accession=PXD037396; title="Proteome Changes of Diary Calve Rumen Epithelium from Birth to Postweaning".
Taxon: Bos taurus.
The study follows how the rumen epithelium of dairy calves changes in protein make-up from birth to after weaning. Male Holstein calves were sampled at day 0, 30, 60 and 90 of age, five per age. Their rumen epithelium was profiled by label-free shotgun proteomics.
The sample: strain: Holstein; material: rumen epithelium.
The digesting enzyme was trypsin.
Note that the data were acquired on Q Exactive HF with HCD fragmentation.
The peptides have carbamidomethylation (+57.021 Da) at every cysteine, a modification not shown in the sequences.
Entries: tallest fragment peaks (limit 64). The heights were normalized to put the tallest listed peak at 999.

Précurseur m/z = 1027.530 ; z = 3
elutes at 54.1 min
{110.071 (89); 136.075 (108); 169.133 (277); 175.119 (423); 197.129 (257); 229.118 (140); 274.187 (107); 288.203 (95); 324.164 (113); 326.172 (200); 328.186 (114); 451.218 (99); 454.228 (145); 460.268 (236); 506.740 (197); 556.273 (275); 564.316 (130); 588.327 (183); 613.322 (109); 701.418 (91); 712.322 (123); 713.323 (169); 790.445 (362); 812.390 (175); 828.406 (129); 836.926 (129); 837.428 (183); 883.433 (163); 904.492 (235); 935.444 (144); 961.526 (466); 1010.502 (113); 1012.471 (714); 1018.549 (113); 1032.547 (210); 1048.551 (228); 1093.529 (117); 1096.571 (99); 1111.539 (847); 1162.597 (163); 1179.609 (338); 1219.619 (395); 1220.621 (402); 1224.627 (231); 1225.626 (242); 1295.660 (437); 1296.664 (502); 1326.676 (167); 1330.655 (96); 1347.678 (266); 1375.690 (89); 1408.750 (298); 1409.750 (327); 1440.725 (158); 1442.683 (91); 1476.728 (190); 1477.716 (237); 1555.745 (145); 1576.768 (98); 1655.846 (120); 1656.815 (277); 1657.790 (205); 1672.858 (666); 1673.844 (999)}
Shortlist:
1) SVHPYEVAEVIALPVEQGNSPYLQWVR [99%]
Elemental formula: C142H214N36O41; Theoretical neutral mass: 3079.5767 Da; Bonds covered: 20 of 26; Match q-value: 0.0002; From protein: Protein CutA (CUTA, P69678); Taxon: Bos taurus
Fragment ions:
1111.539	b10+
1012.471	b9+
1672.858	y14+
1296.664	b12+ 13C
961.526	y7+
1295.660	b12+
175.119	y1+
1220.621	y10+ 13C
1219.619	y10+
1409.750	b13+ 13C
1408.750	b13+
169.133	int(PV-CO)
556.273	b10++
1347.678	y11+
197.129	int(PV)
1225.626	b11+ 13C
460.268	y3+
1224.627	b11+
1048.551	y8+
326.172	int(PVE)
506.740	b9++
1476.728	y12+
837.428	y14++ 13C
588.327	y4+
812.390	b7+
713.323	b6+
1162.597	y9+
883.433	b8+
454.228	int(PVEQ)
229.118	int(EV)
828.406	y14-NH3++
836.926	y14++
1093.529	b10-H2O+
324.164	b3+
136.075	immonium Y
274.187	y2+
1330.655	y11-NH3+
701.418	y5+
110.071	immonium H